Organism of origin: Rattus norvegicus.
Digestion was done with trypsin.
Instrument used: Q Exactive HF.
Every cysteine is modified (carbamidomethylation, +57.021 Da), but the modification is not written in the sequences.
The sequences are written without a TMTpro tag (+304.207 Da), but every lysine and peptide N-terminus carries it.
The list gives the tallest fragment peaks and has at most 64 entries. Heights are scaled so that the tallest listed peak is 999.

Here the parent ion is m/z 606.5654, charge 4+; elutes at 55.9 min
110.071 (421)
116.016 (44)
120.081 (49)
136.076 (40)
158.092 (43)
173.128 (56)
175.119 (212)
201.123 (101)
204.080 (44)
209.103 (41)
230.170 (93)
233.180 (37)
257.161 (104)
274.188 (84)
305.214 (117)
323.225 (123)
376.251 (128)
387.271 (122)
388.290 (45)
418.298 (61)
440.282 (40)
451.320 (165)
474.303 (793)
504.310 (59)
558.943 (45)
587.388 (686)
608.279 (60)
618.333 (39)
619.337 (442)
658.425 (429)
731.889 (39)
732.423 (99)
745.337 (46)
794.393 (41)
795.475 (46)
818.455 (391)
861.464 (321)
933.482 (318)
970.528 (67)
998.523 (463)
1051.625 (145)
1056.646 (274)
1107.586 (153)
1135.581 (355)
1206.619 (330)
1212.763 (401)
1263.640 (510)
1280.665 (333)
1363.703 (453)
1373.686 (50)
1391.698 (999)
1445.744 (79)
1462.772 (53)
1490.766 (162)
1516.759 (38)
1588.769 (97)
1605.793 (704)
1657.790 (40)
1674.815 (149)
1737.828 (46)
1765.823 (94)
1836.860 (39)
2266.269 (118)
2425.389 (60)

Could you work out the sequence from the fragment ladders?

The precursor, m/z 606.5654 with charge state 4+, has neutral mass 2422.232 Da.

In the y series, reading runs from the C-terminus and begins at water plus a proton (19.018):
y1 175.119: +156.101 = R
y2 274.188: +99.069 = V
y3 387.271: +113.083 = L/I
y4 474.303: +87.032 = S
y5 587.388: +113.085 = L/I
y6 658.425: +71.037 = A
y7 818.455: +160.030 = C(+57.02)
y8 933.482: +115.027 = D
Beyond the last y ion, up to the whole peptide (MH+): 1489.76 = a gap that this step does not resolve

The b ladder begins at 1.007 (a proton) and is read from the N-terminus:
b1 376.251: +375.244 = A with the terminal +304.21
b2 504.310: +128.059 = Q
b3 619.337: +115.027 = D
b4 732.423: +113.086 = L/I
b5 861.464: +129.041 = E
b6 998.523: +137.059 = H
b7 1135.581: +137.058 = H
b8 1206.619: +71.038 = A
b9 1263.640: +57.021 = G
b10 1391.698: +128.058 = Q
b11 1490.766: +99.068 = V
b12 1605.793: +115.027 = D
b13 1765.823: +160.030 = C(+57.02)
b14 1836.860: +71.037 = A

It matches AQDIEHHAGQVDCALSLVR, which is 2422.235 Da by calculation. The masses do not tell L from I, so that choice is not read from the ladders.

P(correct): 0.99
Fragment ions: 175.119 y1+; 274.188 y2+; 387.271 y3+; 474.303 y4+; 587.388 y5+; 658.425 y6+; 818.455 y7+; 933.482 y8+; 376.251 b1+; 504.310 b2+; 619.337 b3+; 732.423 b4+; 861.464 b5+; 998.523 b6+; 1135.581 b7+; 1206.619 b8+; 1263.640 b9+; 1391.698 b10+; 1490.766 b11+; 1605.793 b12+; 1765.823 b13+; 1836.860 b14+; 158.092 y1-NH3+; 257.161 y2-NH3+; 1674.815 y15-NH3+; 1373.686 b10-H2O+; 1588.769 b12-NH3+; 794.393 b12-H2O++; 970.528 a6+; 1107.586 a7+; 1363.703 a10+; 1462.772 a11+; 1737.828 a13+; 173.128 internal LS-CO; 201.123 internal LS; 209.103 internal HA; 110.071 imm. H; 305.214 cleaved tag